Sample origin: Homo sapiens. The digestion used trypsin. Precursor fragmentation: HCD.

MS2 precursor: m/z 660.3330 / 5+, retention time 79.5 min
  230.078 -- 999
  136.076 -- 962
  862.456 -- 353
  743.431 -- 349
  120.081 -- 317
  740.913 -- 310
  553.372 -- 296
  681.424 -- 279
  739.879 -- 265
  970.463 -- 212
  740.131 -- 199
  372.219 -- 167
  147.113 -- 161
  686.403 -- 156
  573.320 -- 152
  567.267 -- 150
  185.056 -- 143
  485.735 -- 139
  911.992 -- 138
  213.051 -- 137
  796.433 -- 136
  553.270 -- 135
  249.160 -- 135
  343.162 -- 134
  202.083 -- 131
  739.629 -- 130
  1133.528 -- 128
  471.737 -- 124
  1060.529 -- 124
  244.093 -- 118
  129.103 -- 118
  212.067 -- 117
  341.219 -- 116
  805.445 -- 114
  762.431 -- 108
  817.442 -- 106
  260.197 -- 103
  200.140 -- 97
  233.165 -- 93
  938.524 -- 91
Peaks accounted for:
230.078	b2
136.076	immonium Y
862.456	y14++
120.081	immonium F
740.913	y12++
553.372	y5
147.113	y1
911.992	y15++
213.051	b2-NH3
796.433	y13-NH3++
343.162	b3
202.083	a2
244.093	int(DQ)
129.103	y1-H2O
212.067	b2-H2O
260.197	y2
First choice: DNIPEDLRDPFYVDQYEQEHIKPPVIK
Confidence: 0.90
Not ruled out: none
Modified residues: none; Molecular formula: C150H225N37O47; Backbone bonds with an ion: 8 of 26; Protein match: Calmodulin-regulated spectrin-associated protein 1 (CAMSAP1, Q5T5Y3); Protein positions: 54-80; Organism: Homo sapiens